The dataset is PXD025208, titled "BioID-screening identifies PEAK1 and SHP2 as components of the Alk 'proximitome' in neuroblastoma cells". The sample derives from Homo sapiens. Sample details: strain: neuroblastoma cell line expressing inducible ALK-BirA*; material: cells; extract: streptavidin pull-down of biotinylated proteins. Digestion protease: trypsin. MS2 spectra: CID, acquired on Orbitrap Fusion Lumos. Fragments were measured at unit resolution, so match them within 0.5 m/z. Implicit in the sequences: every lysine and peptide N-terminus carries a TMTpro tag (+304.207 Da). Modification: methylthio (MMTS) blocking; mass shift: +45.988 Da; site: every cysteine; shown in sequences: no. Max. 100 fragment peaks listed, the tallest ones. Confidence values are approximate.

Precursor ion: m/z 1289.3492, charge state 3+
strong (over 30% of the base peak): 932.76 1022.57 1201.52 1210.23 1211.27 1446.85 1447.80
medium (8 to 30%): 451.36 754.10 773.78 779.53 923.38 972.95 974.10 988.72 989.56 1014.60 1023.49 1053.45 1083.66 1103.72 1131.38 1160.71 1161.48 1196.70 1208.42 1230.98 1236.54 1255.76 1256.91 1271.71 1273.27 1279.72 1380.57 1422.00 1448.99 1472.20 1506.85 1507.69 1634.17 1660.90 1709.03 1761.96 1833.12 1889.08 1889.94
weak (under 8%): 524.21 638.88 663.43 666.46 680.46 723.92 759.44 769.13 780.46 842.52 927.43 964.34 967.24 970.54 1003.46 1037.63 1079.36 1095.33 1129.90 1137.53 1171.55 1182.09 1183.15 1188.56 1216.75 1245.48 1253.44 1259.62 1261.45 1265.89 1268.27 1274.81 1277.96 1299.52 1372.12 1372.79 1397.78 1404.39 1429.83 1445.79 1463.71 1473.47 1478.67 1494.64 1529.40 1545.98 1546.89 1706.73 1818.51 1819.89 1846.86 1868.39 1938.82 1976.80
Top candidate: HTHVQDGEAGGITQQIGATN[+0.9840]VPLEAINEQTK (tentative, 40%); else HTHVQDGEAGGITQQIGATNVPLEAINEQTK as its M+1 isotope (doubtful, 20%); else HTHVQDGEAGGITQQ[+0.9840]IGATNVPLEAINEQTK (doubtful, 10%); else HTHVQDGEAGGITQ[+0.9840]QIGATNVPLEAINEQTK (doubtful, 10%)
Assigned peaks (top candidate):
1210.23	b21++
1447.80	y10 M+1
1446.85	y10
1022.57	b6
932.76	b15++
1201.52	b21-H2O++
1472.20	b26++
1256.91	y21-H2O++
1279.72	b9
1660.90	y12
1236.54	y8
754.10	b12++
1053.45	b18++
1506.85	b12
1761.96	y13
1208.42	b8
1023.49	b6 M+1
779.53	b4
1103.72	b19++
451.36	y1
773.78	y11++
1833.12	y14
1380.57	b24++
923.38	y5
1529.40	b27++
1265.89	y21++
723.92	y10++
1545.98	y11
1546.89	y11 M+1
780.46	b4 M+1
1429.83	y10-NH3